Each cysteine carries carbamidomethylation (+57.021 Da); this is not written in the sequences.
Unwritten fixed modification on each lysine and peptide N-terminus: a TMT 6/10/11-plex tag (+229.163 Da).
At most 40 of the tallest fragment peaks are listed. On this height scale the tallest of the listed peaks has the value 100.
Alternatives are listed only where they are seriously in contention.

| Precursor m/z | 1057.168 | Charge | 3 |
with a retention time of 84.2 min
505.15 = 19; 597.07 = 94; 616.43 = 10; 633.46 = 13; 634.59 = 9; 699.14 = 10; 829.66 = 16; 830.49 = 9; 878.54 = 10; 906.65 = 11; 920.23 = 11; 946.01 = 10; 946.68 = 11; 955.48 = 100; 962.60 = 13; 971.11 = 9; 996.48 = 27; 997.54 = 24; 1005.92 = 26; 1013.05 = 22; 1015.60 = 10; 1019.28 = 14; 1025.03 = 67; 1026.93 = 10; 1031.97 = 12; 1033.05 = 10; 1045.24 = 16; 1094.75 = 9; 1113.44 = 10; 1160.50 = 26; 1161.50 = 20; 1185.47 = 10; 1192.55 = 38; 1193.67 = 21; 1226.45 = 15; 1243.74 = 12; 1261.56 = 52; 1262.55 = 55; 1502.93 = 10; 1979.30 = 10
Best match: DAEAGGSQSQTPGSTASSEPVS(ph)PVQEK
Match confidence: 0.99
Chemical formula: C122[13C]8H212N33[15N]2O54P | Calculated monoisotopic mass: 3168.4866 Da | Source protein: Rho GTPase-activating protein 32 (Arhgap32, Q811P8) | Protein's organism: Mus musculus | Observed mass: 3168.482 Da | Order taken from the database: D1-Q8, S9-Q10, G13-E19, P20-V21, S22-V24, E26-K27
Interpreted peaks:
y2	505.15
y8 2+	597.07
y3	633.46
y15 2+	906.65
y16-H2O 2+	946.01
y6	996.48
y17 2+	1005.92
y8-H3PO4	1094.75
y19 2+	1113.44
b10	1160.50
b10 13C	1161.50
y8	1192.55
y8 13C	1193.67
b11	1261.56

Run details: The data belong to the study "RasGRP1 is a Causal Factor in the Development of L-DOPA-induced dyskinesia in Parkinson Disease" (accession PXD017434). Organism(s): Mus musculus. The study asks how striatal RasGRP1 contributes to L-DOPA-induced dyskinesia in a 6-hydroxydopamine lesioned mouse model of Parkinson disease. Striatum from wild type and RasGRP1 knockout mice treated with L-DOPA was analysed by TMT-labelled phosphoproteomics, with both genotypes multiplexed in each plex. The sample: material: striatum; treatment: L-DOPA; extract: phosphopeptide enrichment (Fe-NTA). Digestion of the proteins employed trypsin. Spectra were acquired by CID fragmentation; the instrument was Orbitrap Fusion. Fragment m/z values are accurate only to about 0.5.